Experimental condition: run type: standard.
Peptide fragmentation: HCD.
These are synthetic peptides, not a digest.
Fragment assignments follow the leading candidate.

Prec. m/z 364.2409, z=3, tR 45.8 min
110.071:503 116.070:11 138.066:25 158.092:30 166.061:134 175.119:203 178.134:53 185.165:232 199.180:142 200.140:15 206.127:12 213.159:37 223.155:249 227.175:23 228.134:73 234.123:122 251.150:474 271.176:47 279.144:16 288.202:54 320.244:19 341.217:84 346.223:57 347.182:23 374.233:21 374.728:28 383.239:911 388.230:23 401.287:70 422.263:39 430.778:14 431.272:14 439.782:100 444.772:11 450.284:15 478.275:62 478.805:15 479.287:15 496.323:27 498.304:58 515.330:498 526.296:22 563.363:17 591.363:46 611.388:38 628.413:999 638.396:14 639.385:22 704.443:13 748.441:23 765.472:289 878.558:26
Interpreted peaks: y1 +R at 175.12, y2 +I at 288.20, y3 +L at 401.29, y4 +N at 515.33, y5 +L at 628.41, y6 +H at 765.47, y6(2+) at 383.24, y7 +L at 878.56, y7(2+) at 439.78, y8(2+) +L at 496.32, b2 +VL at 213.16, y1-NH3 at 158.09, y2-NH3 at 271.18, y4-NH3 at 498.30, y5-NH3 at 611.39, y6-NH3 at 748.44, y6-NH3(2+) at 374.73, y7-NH3(2+) at 431.27, b8-NH3(2+) at 450.28, a2 at 185.17, int. LL-CO at 199.18, int. LN-CO at 200.14, int. LH-CO at 223.16, int. LL at 227.18, int. LN at 228.13, int. LH at 251.15, int. LNL at 341.22, int. LHLN at 478.28, immonium H at 110.07
ID: VLLHLNLIR
Confidence in the match: secure
Mods: none
Calculated monoisotopic mass: 1089.7022 Da
Precursor mass error: -1.3 ppm
Cleavages seen: 8 of 8
Order not shown by the fragments: none